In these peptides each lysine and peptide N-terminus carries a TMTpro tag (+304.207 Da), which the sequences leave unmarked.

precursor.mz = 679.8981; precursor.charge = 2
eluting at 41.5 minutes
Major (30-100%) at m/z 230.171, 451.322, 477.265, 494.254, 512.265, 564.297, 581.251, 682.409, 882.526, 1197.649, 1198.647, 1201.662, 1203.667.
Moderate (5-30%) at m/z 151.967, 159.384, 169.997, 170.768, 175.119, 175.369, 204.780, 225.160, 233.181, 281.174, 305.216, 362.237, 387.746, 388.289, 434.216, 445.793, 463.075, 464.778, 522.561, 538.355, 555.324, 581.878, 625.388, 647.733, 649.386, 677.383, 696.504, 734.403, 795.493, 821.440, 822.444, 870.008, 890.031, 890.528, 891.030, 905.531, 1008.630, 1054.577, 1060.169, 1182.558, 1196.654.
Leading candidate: GDSIGSSK (99%)
Monoisotopic mass: 1357.7698 Da; Error: +8.7 ppm; Explained intensity: 30%; Bond coverage: 7 of 7; Taxon: Mus musculus; Precursor neutral mass: 1357.782 Da
Assignments: 305.22 -> cleaved tag, 362.24 -> b1, 451.32 -> y1, 477.27 -> b2, 538.36 -> y2, 564.30 -> b3, 625.39 -> y3, 649.39 -> a4, 677.38 -> b4, 682.41 -> y4, 734.40 -> b5, 795.49 -> y5, 821.44 -> b6, 882.53 -> y6

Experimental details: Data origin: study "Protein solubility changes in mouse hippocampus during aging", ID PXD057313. Derived from Mus musculus. Experimental condition: run type: fraction series; material: hippocampus; fraction: 40. The digest was prepared with trypsin. Instrument = Orbitrap Exploris 480; fragmentation = HCD.